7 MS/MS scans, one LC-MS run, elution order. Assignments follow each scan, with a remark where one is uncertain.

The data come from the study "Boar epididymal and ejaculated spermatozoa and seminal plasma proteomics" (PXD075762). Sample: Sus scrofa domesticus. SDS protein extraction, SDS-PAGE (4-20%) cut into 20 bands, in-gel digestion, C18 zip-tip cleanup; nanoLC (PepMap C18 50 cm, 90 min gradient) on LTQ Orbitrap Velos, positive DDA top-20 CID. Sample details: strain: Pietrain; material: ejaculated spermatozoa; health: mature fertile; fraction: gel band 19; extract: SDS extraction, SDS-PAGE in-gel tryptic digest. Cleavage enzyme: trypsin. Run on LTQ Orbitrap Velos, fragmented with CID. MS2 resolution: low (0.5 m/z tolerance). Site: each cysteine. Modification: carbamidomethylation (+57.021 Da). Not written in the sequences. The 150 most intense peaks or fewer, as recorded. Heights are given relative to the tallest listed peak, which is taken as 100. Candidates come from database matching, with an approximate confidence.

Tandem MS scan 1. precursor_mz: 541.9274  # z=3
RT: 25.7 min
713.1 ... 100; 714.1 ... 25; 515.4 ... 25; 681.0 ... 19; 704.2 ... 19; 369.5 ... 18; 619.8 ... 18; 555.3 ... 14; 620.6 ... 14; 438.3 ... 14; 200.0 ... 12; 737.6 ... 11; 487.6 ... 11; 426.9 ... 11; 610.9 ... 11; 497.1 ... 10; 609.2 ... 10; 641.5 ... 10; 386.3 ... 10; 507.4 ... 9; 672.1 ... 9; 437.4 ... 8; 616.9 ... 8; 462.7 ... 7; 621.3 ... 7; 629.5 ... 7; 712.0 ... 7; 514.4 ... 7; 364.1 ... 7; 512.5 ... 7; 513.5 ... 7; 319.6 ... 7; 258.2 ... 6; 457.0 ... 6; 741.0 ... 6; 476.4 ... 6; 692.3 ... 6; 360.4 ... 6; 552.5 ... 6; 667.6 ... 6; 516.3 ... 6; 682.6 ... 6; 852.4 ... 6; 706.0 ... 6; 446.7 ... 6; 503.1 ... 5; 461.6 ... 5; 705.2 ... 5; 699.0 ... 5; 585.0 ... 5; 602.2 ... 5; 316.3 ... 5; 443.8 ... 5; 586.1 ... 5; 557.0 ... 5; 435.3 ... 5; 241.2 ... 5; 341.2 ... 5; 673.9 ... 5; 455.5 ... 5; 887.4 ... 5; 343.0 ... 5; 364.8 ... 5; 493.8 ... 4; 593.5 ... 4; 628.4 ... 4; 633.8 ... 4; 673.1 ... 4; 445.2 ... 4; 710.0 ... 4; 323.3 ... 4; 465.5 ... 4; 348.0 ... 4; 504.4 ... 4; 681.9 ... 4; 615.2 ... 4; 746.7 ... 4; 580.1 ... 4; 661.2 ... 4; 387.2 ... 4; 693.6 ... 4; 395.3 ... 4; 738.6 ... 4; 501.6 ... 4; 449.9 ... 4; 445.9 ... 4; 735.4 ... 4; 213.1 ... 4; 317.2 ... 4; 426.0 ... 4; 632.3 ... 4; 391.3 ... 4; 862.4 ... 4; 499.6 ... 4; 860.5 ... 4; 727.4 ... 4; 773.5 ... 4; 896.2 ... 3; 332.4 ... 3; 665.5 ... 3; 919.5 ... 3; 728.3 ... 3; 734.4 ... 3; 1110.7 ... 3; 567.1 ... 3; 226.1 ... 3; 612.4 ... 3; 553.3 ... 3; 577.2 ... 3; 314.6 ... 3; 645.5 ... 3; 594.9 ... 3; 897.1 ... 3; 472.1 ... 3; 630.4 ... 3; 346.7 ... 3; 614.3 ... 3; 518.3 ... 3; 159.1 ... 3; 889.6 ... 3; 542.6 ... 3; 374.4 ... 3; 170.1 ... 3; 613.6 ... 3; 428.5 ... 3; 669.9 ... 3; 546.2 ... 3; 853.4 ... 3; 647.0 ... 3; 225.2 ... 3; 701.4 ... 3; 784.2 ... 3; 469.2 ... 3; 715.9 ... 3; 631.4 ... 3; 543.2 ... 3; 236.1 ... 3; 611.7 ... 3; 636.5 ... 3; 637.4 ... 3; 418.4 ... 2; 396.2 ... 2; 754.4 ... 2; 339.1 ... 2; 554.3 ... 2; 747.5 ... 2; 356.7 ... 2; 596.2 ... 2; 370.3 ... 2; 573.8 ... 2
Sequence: AKWEAWN[Deamidated]GNKGM[Oxidation]SK
Posterior probability: 0.85
Residues whose order the peaks leave open: A1-K2, A5-W6, G8-K10, G11-K14
Marked peaks:
| m/z | ion |
|---|---|
| 438.3 | y4 |
| 737.6 | y7 |
| 369.5 | y7^2 |
| 426.9 | y8^2 |
| 555.3 | y10^2 |
| 619.8 | y11^2 |
| 713.1 | y12^2 |
| 386.3 | b3 |
| 515.4 | b4 |
| 887.4 | b7 |
| 610.9 | y11-H2O^2 |
| 516.3 | b4+i |
| 738.6 | y7+i |

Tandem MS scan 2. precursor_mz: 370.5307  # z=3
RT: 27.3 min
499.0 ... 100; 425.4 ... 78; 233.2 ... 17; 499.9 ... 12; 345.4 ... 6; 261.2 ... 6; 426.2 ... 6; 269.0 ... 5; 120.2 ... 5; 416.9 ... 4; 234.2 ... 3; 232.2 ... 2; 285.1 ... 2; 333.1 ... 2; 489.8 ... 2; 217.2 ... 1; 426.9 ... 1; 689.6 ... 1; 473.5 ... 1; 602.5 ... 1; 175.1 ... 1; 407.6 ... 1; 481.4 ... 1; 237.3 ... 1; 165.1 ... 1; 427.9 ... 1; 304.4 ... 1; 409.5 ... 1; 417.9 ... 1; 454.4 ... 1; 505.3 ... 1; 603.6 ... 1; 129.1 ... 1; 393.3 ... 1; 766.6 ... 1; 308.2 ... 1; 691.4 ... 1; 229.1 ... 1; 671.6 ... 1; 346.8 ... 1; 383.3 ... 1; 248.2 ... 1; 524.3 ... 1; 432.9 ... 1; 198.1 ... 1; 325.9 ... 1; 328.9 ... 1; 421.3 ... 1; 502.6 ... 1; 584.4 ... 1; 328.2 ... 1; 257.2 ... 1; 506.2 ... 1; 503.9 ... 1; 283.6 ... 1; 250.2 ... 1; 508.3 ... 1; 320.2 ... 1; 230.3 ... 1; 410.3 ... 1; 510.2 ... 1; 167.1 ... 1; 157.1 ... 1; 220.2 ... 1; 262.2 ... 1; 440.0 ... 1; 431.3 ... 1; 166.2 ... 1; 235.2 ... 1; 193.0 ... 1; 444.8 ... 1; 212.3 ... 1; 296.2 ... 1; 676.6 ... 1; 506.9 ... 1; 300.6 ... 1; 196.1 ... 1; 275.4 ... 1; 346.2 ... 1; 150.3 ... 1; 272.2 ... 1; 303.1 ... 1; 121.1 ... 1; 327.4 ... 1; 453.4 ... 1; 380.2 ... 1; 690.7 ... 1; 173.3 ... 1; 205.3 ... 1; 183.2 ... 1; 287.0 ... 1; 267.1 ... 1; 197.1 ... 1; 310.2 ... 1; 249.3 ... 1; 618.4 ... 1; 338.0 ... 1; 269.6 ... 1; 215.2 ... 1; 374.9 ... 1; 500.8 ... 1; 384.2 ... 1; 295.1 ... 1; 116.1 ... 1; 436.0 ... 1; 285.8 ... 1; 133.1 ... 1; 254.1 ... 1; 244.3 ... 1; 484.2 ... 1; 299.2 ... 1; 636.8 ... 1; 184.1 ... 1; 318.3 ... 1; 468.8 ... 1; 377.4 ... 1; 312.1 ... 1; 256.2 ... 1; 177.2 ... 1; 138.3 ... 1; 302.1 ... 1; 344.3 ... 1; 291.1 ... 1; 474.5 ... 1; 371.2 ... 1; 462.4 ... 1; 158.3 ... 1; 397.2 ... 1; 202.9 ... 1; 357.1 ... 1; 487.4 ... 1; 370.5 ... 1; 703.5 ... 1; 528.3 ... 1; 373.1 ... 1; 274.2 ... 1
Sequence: IFCSEKLGR
Posterior probability: 0.99
Residues whose order the peaks leave open: C3-L7, G8-R9
Marked peaks:
| m/z | ion |
|---|---|
| 232.2 | y2 |
| 425.4 | y7^2 |
| 499.0 | y8^2 |
| 261.2 | b2 |
| 233.2 | a2 |
| 120.2 | imm(F) |

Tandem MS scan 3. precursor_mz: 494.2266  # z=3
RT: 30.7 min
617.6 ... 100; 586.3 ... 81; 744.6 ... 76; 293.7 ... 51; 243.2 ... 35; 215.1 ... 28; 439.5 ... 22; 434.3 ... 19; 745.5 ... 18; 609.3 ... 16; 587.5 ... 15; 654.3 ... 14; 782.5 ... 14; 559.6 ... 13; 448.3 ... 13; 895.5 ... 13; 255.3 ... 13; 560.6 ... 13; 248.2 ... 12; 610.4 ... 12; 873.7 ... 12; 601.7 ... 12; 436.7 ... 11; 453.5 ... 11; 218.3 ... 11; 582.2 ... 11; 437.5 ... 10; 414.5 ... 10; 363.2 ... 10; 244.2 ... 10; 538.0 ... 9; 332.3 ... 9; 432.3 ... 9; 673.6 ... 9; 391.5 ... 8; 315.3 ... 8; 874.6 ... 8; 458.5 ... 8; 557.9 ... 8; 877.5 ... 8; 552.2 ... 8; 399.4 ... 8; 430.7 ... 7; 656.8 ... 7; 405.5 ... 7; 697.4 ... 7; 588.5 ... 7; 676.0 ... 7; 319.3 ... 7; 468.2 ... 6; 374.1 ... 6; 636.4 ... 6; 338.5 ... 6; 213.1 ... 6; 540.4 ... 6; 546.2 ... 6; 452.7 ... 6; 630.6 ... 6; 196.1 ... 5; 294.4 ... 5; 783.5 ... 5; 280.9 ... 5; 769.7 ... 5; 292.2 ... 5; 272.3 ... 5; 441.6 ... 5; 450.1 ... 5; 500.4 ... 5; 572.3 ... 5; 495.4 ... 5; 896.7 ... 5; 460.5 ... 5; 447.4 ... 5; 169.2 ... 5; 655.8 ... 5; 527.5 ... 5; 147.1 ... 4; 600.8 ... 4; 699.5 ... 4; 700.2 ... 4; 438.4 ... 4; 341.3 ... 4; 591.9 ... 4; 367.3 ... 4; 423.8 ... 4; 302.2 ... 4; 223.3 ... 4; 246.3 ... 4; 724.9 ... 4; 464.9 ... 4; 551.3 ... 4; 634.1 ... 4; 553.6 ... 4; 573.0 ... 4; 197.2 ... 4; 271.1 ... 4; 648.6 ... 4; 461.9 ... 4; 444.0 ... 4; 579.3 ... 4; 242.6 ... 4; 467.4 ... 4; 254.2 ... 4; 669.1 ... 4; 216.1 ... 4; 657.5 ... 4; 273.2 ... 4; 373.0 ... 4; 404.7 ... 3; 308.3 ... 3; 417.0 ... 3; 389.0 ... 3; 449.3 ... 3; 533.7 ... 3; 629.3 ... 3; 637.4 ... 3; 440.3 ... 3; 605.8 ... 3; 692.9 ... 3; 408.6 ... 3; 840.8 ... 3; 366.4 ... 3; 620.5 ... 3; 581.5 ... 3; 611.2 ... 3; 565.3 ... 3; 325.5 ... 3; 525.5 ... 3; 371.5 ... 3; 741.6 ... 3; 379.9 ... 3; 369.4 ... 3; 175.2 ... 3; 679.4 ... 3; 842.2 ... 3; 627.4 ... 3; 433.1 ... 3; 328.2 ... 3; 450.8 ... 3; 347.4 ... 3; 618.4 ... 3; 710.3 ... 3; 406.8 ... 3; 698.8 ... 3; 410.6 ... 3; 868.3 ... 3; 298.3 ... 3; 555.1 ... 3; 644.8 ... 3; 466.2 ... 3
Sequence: SCDQYKLPGCPR
Posterior probability: 0.99
Residues whose order the peaks leave open: S1-C2, Q4-Y5, P8-G9, P11-R12
Marked peaks:
| m/z | ion |
|---|---|
| 272.3 | y2 |
| 432.3 | y3 |
| 586.3 | y5 |
| 293.7 | y5^2 |
| 699.5 | y6 |
| 414.5 | y7^2 |
| 617.6 | y10^2 |
| 248.2 | b2 |
| 363.2 | b3 |
| 654.3 | b5 |
| 782.5 | b6 |
| 895.5 | b7 |
| 448.3 | b7^2 |
| 255.3 | y2-NH3 |
| 439.5 | b7-H2O^2 |
| 433.1 | y3+i |
| 587.5 | y5+i |
| 783.5 | b6+i |
| 896.7 | b7+i |

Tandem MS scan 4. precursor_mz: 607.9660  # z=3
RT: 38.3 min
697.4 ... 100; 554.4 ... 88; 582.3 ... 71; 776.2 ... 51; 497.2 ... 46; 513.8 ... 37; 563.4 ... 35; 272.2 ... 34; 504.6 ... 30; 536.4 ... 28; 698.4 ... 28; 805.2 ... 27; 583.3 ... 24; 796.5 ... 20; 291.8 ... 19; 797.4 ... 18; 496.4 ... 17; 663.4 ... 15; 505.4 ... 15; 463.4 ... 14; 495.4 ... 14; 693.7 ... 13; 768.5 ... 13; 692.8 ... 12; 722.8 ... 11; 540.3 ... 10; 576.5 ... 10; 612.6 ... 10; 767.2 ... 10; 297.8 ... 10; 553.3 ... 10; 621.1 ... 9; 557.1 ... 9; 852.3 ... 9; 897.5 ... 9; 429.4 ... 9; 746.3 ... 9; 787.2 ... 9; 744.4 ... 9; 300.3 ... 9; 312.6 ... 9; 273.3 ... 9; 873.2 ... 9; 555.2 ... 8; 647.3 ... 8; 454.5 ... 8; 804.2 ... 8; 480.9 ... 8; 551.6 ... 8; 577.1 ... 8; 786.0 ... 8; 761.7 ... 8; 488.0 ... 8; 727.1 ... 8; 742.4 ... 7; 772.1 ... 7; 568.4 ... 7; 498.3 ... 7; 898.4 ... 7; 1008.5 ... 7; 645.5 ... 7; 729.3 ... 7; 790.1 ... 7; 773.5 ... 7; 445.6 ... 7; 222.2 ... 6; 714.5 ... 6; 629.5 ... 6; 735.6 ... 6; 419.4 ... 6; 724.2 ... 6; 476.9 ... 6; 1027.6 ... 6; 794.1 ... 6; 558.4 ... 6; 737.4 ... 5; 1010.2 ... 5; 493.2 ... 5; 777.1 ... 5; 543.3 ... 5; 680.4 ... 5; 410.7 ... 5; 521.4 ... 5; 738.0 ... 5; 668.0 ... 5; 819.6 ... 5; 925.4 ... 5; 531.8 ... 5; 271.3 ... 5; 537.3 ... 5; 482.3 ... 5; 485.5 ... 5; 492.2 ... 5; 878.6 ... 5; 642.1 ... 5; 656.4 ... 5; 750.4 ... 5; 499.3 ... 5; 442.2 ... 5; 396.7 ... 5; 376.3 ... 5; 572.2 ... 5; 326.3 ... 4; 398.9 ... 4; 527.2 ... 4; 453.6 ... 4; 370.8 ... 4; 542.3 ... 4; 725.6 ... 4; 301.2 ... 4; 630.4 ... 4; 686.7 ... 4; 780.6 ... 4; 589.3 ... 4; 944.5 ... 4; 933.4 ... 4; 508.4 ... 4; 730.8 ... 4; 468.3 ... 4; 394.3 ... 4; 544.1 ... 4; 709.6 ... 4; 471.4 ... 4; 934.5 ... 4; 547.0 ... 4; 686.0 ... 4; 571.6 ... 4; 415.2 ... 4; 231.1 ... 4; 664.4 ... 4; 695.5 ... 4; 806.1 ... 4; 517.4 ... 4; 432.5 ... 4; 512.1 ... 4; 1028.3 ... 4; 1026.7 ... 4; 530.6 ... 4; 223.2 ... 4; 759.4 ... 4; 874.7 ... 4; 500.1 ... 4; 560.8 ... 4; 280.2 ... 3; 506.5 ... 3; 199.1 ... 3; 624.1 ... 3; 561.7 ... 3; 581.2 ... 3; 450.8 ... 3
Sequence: RNPEPW[Oxidation]ETVDPNVPR
Posterior probability: 0.55
Not ruled out: RNPEP[Oxidation]WETVDPNVPR [0.10]
Same sequence; the site is what is uncertain.
Marked peaks for the leading candidate:
| m/z | ion |
|---|---|
| 272.2 | y2 |
| 582.3 | y5 |
| 291.8 | y5^2 |
| 697.4 | y6 |
| 897.5 | y8 |
| 663.4 | y11^2 |
| 497.2 | b4 |
| 297.8 | b5^2 |
| 925.4 | b7 |
| 463.4 | b7^2 |
| 563.4 | b9^2 |
| 621.1 | b10^2 |
| 554.4 | b9-H2O^2 |
| 513.8 | y9^2 or b8^2 |
| 776.2 | b13^2 or y13^2 |
| 796.5 | y7 or b6 |
| 498.3 | b4+i |
| 583.3 | y5+i |
| 698.4 | y6+i |

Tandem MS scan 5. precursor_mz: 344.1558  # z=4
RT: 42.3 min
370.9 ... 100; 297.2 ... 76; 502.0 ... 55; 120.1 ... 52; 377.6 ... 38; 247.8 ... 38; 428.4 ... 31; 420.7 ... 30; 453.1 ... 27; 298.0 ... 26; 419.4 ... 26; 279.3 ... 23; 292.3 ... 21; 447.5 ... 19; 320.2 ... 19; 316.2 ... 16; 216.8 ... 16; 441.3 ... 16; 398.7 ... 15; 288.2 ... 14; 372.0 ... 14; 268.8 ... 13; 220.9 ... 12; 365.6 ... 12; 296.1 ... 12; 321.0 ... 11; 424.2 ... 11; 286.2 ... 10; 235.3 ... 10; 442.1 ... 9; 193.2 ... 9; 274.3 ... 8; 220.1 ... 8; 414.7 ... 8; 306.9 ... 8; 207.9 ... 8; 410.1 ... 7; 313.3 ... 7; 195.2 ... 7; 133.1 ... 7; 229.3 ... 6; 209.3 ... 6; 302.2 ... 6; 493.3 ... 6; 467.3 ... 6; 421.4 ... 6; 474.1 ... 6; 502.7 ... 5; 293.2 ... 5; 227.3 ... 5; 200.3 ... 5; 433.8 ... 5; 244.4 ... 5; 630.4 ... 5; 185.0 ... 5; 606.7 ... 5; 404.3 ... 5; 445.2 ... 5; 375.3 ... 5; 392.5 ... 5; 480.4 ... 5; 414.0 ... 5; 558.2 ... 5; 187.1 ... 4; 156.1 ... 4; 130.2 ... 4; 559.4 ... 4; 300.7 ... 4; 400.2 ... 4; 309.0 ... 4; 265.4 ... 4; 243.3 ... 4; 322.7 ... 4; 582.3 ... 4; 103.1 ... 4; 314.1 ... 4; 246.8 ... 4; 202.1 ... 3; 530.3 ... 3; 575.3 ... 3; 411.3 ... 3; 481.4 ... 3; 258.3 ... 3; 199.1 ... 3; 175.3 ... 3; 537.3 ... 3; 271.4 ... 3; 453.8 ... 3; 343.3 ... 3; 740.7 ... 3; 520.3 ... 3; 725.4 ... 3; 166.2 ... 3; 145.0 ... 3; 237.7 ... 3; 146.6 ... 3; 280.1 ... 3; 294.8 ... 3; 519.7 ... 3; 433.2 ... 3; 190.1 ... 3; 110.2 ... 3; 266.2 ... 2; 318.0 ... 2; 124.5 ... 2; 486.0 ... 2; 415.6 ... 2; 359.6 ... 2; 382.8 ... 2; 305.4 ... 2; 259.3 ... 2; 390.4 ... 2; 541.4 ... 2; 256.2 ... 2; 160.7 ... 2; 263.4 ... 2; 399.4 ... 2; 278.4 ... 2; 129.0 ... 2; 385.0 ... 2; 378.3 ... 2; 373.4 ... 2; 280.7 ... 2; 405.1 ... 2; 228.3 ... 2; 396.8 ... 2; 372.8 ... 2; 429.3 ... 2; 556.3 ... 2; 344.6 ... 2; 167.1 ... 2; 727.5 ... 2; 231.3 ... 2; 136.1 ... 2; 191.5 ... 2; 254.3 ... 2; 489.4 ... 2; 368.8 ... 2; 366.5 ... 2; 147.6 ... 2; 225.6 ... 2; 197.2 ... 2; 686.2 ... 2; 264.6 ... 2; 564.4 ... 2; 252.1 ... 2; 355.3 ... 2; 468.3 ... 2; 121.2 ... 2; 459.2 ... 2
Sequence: NEKFDFGHWGH
Posterior probability: 0.99
Residues whose order the peaks leave open: H8-G10
Marked peaks:
| m/z | ion |
|---|---|
| 156.1 | y1 |
| 268.8 | y4^2 |
| 297.2 | y5^2 |
| 370.9 | y6^2 |
| 247.8 | y6^3 |
| 428.4 | y7^2 |
| 286.2 | y7^3 |
| 502.0 | y8^2 |
| 377.6 | y9^3 |
| 420.7 | y10^3 |
| 120.1 | imm(F) |

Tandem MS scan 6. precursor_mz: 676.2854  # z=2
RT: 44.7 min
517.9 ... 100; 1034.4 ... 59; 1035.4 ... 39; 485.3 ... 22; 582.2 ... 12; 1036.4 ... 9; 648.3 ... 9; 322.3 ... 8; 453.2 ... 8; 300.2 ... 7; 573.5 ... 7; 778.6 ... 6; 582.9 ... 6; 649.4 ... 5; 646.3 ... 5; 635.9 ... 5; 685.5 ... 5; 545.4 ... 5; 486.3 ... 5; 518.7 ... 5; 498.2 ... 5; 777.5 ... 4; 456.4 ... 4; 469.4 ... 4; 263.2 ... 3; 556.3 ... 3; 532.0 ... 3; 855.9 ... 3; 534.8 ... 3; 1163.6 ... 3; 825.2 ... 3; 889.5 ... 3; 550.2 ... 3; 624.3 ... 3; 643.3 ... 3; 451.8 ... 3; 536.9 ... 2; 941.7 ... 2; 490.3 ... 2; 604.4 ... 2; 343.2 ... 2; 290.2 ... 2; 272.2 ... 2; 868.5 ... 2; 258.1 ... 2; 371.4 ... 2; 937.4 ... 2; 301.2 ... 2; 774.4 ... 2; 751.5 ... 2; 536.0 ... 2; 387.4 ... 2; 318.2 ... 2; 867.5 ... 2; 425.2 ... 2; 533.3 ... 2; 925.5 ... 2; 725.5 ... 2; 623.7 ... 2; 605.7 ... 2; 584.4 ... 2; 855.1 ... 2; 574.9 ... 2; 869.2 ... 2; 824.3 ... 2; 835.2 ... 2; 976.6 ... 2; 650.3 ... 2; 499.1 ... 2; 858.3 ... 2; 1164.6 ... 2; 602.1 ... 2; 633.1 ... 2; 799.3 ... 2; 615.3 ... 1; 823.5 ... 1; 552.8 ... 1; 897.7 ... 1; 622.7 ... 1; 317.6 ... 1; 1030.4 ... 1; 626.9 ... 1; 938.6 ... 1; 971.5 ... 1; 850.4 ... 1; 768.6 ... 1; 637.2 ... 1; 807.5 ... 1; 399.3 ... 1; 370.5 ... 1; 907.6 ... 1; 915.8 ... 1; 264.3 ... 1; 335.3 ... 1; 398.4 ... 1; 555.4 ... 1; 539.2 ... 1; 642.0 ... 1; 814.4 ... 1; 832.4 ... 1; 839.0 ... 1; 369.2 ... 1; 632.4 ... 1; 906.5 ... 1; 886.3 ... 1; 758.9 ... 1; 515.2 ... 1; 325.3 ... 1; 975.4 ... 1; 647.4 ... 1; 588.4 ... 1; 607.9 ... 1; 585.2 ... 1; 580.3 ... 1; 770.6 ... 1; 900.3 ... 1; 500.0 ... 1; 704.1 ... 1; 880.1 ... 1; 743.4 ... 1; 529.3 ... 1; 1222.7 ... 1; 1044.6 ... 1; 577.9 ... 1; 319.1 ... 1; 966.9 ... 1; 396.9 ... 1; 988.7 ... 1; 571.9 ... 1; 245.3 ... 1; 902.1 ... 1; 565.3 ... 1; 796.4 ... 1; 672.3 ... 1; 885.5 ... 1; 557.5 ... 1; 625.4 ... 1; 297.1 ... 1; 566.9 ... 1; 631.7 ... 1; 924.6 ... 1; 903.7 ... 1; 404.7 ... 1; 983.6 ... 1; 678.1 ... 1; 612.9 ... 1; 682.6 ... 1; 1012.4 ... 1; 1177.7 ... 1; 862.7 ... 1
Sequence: STQ[Deamidated]PCEYYFR
Posterior probability: 0.99
Protein: Cytochrome c oxidase subunit (COX6B2, A0A8D0ZCX2) | Taxon: Sus scrofa | Residues whose order the peaks leave open: S1-T2, F9-R10
Marked peaks:
| m/z | ion |
|---|---|
| 322.3 | y2 |
| 485.3 | y3 |
| 648.3 | y4 |
| 777.5 | y5 |
| 937.4 | y6 |
| 469.4 | y6^2 |
| 1034.4 | y7 |
| 517.9 | y7^2 |
| 1163.6 | y8 |
| 582.2 | y8^2 |
| 300.2 | b3-H2O |
| 290.2 | a3 |
| 486.3 | y3+i |
| 1035.4 | y7+i |
| 1164.6 | y8+i |

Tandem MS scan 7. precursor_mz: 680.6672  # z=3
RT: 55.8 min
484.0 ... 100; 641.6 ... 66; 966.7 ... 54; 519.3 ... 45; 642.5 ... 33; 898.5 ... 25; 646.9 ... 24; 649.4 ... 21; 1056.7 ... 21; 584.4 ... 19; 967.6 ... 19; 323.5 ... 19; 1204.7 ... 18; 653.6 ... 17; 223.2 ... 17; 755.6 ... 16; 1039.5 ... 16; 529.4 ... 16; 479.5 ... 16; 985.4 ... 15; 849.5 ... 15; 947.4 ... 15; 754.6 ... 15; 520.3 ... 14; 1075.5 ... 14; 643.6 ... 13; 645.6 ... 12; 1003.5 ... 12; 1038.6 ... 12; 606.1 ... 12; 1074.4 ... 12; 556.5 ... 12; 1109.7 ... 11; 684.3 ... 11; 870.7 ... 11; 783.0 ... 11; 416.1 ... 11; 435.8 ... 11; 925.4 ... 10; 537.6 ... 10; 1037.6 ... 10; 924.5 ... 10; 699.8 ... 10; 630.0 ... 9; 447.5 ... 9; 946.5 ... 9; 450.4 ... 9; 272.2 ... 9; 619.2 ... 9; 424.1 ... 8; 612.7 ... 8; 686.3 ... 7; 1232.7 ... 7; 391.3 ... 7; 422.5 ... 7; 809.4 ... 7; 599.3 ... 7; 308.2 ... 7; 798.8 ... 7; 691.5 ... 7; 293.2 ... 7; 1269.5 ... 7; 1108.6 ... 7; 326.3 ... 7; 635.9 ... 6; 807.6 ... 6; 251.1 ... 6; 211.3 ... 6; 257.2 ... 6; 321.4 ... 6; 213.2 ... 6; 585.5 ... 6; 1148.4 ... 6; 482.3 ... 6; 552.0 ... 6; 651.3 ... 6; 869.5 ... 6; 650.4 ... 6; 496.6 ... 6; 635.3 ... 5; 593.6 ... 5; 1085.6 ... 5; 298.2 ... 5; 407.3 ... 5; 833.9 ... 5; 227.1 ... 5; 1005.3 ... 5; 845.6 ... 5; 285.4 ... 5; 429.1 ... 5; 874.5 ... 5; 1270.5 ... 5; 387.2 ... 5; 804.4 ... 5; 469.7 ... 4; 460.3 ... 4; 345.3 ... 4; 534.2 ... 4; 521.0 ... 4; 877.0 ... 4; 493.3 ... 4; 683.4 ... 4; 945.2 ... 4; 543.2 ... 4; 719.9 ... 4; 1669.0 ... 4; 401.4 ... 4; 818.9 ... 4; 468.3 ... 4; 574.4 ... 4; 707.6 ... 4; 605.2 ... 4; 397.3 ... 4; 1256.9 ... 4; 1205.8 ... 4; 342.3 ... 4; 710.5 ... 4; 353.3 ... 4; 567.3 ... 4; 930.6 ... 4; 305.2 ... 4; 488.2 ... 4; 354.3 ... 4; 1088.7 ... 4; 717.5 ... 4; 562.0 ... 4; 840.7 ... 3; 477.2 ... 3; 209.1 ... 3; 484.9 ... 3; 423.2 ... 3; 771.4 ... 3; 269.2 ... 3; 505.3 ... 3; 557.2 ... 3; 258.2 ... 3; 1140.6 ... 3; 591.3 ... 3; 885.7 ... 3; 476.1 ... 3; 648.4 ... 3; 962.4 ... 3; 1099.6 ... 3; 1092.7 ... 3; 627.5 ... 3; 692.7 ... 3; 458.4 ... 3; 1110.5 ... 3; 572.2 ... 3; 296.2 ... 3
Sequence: EDCFTGHGVAPDIGPIINK
Posterior probability: 0.99
Protein: Sperm acrosome associated 4 (SPACA4, D5K890) | Taxon: Sus scrofa | Residues whose order the peaks leave open: E1-D2, C3-T5, G6-H7, G8-V9, P15-K19
Marked peaks:
| m/z | ion |
|---|---|
| 584.4 | y5 |
| 641.6 | y6 |
| 754.6 | y7 |
| 869.5 | y8 |
| 966.7 | y9 |
| 484.0 | y9^2 |
| 1037.6 | y10 |
| 519.3 | y10^2 |
| 898.5 | y17^2 |
| 653.6 | b5 |
| 424.1 | b7^2 |
| 1003.5 | b9 |
| 1074.4 | b10 |
| 985.4 | b9-H2O |
| 947.4 | b18^2 or y18-H2O^2 |
| 585.5 | y5+i |
| 642.5 | y6+i |
| 967.6 | y9+i |